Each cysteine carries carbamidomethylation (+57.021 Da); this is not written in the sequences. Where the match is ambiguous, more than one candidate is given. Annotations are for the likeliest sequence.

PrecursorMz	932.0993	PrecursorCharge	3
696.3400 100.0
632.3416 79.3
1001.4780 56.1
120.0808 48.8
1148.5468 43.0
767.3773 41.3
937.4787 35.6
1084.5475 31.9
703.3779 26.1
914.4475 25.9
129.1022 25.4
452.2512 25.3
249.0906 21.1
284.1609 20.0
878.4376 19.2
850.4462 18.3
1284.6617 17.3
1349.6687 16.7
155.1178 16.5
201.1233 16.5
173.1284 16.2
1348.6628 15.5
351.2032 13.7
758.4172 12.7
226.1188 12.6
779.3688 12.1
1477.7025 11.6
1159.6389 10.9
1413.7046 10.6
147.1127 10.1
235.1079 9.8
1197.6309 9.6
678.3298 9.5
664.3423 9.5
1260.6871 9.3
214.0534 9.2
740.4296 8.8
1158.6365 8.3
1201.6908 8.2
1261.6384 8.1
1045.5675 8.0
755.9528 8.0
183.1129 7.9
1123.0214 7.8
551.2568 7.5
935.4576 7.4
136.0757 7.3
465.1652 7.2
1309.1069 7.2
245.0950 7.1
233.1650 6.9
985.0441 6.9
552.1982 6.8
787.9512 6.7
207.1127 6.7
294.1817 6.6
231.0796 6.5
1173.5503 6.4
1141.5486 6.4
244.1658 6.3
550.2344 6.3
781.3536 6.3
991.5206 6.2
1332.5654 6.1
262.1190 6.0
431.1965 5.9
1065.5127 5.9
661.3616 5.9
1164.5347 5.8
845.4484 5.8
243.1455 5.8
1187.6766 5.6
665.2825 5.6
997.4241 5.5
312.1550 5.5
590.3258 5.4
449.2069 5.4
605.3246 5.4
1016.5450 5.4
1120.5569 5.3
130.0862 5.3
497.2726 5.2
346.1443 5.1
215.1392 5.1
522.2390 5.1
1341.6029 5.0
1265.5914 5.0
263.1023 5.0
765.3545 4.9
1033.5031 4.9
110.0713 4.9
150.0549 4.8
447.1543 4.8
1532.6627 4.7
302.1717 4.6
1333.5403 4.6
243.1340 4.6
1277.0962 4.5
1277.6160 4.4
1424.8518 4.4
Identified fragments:
- 120.0808: imm(F)
- 129.1022: y1-H2O
- 130.0862: y1-NH3
- 147.1127: y1
- 173.1284: a2
- 183.1129: b2-H2O
- 201.1233: b2
- 207.1127: int. FS-CO
- 231.0796: int. TM(ox)-H2O
- 235.1079: int. FS
- 243.1455: int. NK
- 245.0950: int. PM(ox)
- 249.0906: int. TM(ox)
- 262.1190: int. FN
- 263.1023: int. DF
- 284.1609: b3-H2O
- 294.1817: y2
- 302.1717: b3
- 346.1443: int. PM(ox)T
- 351.2032: y3
- 431.1965: b4-H2O
- 449.2069: b4
- 452.2512: y4
- 465.1652: int. TM(ox)TD
- 550.2344: int. PM(ox)TGF
- 632.3416: y6-CH4SO
- 665.2825: b6
- 678.3298: y6-H2O
- 696.3400: y6
- 703.3779: y7-CH4SO
- 767.3773: y7
- 850.4462: y8-CH4SO
- 914.4475: y8
- 937.4787: y9-CH4SO
- 1001.4780: y9
- 1084.5475: y10-CH4SO
- 1148.5468: y10
- 1164.5347: y20-NH3++
- 1197.6309: y11-CH4SO
- 1261.6384: y11
- 1284.6617: y12-CH4SO
- 1348.6628: y12
- 1349.6687: y12 isotope
- 1413.7046: y13-CH4SO
- 1477.7025: y13
- 1532.6627: b13
Interpretation: ISTM(ox)TDFDFNKESLFSFAPM(ox)TGFK as its M+1 isotope
Confidence in the match: 0.80
Competing matches: ISTM(ox)TDFDFN(deam)KESLFSFAPM(ox)TGFK (prob. 0.10)
Either deamidation, or the instrument picked a heavier isotope.
Measured neutral mass: 2793.276 Da (M+1 peak)

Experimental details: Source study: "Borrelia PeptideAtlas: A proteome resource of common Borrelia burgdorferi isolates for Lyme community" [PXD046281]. Sample organism: Borreliella burgdorferi. The sample: run type: fraction series; strain: B31-5A4; extract: total proteome, high pH reversed-phase fractionation; fraction: fraction 12.